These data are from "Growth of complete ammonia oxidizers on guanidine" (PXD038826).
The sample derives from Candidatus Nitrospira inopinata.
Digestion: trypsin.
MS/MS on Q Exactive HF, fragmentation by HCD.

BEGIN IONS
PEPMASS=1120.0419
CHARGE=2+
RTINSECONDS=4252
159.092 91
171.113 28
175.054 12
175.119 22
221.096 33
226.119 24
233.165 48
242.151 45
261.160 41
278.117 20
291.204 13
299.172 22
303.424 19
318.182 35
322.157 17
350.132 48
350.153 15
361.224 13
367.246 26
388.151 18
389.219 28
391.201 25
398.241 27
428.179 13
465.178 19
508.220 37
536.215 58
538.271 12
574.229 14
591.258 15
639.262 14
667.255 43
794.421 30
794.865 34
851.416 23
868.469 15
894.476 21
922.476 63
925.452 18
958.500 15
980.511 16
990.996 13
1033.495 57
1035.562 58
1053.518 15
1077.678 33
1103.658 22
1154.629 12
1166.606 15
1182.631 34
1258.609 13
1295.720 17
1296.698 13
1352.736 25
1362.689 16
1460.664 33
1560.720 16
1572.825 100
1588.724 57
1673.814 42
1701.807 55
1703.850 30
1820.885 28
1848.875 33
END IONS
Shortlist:
1. ADYWMPLRPQSDGALFLGAM (0.99)
Modified residues: none
Formula: C102H151N25O28S2
Monoisotopic mass: 2238.0602 Da
Explained intensity: 66%
Cleavages seen: 12 of 19
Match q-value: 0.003
Protein: Nitrite oxidoreductase, alpha subunit (nxrA, A0A0S4KRS1)
Protein positions: 345-364
Protein's organism: Candidatus Nitrospira
Precursor neutral mass: 2238.069 Da
Cleavage: one end was not made by the enzyme
Order not fixed by the main ion series: A1-Y3, P6-L7, P9-Q10, S11-D12, G13-A14, A19-M20
Interpreted peaks:
159.092 → imm(W)
171.113 → internal LG
221.096 → y2
226.119 → internal PQ
233.165 → internal LF-CO
242.151 → internal GAL
261.160 → internal LF
278.117 → y3
318.182 → internal FLG
322.157 → internal YW-CO
350.132 → b3
350.153 → internal YW
367.246 → internal PLR
389.219 → internal GALF
391.201 → y4
428.179 → internal PQSD
465.178 → internal DYW
508.220 → a4
536.215 → b4
538.271 → y5
639.262 → a5
667.255 → b5
794.865 → b14 2+
1033.495 → b8
1258.609 → b10
1362.689 → y13
1460.664 → b12
1560.720 → a14
1572.825 → y15
1588.724 → b14
1673.814 → a15
1701.807 → b15
1703.850 → y16
1820.885 → a16
1848.875 → b16